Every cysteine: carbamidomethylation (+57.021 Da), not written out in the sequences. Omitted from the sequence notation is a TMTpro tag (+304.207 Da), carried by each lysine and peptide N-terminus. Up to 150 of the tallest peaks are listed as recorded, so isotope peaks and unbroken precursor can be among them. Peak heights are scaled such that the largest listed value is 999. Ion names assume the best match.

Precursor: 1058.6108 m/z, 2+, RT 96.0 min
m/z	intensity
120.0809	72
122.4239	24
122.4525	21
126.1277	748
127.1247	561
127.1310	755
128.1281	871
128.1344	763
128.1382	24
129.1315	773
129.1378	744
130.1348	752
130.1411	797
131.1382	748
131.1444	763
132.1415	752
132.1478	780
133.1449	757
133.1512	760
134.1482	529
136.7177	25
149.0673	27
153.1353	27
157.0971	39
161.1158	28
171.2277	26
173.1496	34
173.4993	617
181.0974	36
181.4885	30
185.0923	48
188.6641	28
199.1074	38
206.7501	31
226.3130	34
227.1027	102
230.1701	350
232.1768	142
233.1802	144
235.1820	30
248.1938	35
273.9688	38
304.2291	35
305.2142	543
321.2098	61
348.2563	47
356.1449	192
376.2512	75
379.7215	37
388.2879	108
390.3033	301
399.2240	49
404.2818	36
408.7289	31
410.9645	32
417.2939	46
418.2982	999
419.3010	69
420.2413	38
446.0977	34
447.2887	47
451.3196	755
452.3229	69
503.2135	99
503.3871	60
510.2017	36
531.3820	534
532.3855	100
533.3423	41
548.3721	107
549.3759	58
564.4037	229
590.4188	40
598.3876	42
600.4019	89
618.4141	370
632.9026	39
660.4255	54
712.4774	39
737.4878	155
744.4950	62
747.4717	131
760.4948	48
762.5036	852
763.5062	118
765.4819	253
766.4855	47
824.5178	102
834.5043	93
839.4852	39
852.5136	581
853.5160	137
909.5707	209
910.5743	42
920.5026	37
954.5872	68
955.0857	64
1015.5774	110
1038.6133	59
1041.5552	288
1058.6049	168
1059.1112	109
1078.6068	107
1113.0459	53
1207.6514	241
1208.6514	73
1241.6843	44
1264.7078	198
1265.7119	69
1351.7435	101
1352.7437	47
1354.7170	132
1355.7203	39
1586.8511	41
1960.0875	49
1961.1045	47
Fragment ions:
y1 +K: 451.3196
y2 +L: 564.4037
y4 +PT: 762.5036
y5 +F: 909.5707
y6 +E: 1038.6133
y8 +PE: 1264.7078
y9 +S: 1351.7435
b1 +L: 418.2982
b2 +L: 531.3820
b3 +S: 618.4141
b4 +F: 765.4819
b5 +S: 852.5136
b7 +PE: 1078.6068
b8 +E: 1207.6514
b9 +F: 1354.7170
y4-H2O: 744.4950
b3-H2O: 600.4019
b4-H2O: 747.4717
b5-H2O: 834.5043
a1: 390.3033
a2: 503.3871
a3: 590.4188
a4: 737.4878
a5: 824.5178
precursor²⁺: 1058.6049
int. SP-CO: 157.0971
int. PT-H2O: 181.0974
int. SP: 185.0923
int. PT: 199.1074
int. PE: 227.1027
int. PEE: 356.1449
int. PEEF: 503.2135
immonium F: 120.0809
intact tag: 305.2142
tag reporter: 126.1277
tag reporter: 127.1247
tag reporter: 127.1310
tag reporter: 128.1281
tag reporter: 128.1344
tag reporter: 128.1382
tag reporter: 129.1315
tag reporter: 129.1378
tag reporter: 130.1348
tag reporter: 130.1411
tag reporter: 131.1382
tag reporter: 131.1444
tag reporter: 132.1415
tag reporter: 132.1478
tag reporter: 133.1449
tag reporter: 133.1512
tag reporter: 134.1482
b1 13C: 419.3010
y1 13C: 452.3229
b2 13C: 532.3855
y4 13C: 763.5062
b4 13C: 766.4855
b5 13C: 853.5160
y5 13C: 910.5743
precursor²⁺ 13C: 1059.1112
b8 13C: 1208.6514
y8 13C: 1265.7119
y9 13C: 1352.7437
b9 13C: 1355.7203
Top candidate: LLSFSPEEFPTLK (99%)
PTMs: only the fixed ones
Chemical formula: C88[13C]14H160N16[15N]4O27
Share of listed intensity explained: 85%
Cleavages seen: 10 of 12
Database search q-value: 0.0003
Observed mass: 2115.207 Da

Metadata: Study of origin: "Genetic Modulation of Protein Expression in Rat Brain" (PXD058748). Source species: Rattus norvegicus. The protease here was trypsin. MS instrument: Orbitrap Fusion | fragmentation: HCD.